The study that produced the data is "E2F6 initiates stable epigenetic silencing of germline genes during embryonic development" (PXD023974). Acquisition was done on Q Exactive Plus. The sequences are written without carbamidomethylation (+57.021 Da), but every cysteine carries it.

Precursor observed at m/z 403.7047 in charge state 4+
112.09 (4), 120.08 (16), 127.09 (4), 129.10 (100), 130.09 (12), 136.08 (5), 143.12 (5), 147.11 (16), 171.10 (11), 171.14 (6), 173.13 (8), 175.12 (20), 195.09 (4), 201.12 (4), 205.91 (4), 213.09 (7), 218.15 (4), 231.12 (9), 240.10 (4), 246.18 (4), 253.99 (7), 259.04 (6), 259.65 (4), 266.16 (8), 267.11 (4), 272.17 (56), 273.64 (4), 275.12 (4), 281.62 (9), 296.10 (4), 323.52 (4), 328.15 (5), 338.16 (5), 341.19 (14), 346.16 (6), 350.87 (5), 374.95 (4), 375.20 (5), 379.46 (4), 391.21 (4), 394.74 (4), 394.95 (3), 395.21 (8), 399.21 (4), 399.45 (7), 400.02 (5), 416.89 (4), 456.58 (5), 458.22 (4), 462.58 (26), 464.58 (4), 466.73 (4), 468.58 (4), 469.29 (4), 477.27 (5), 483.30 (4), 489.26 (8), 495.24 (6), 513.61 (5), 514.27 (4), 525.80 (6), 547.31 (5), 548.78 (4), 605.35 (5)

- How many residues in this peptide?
  Peptide length = 13 residues.

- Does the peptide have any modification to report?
  Yes, the peptide is modified: phosphorylation on S11.

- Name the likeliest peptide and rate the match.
  KHGLTHEELKS[Phospho]PR - 99%

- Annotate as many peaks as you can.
  112.09 = immonium R-NH3, 171.10 = y3-H3PO4^2, 175.12 = y1, 266.16 = b2, 272.17 = y2, 341.19 = y3-H3PO4, 399.45 = parent-NH3^4, 458.22 = b8-NH3^2, 466.73 = b8^2, 469.29 = y4-H3PO4, 489.26 = y8-H3PO4^2, 495.24 = y12^3, 514.27 = b9-H2O^2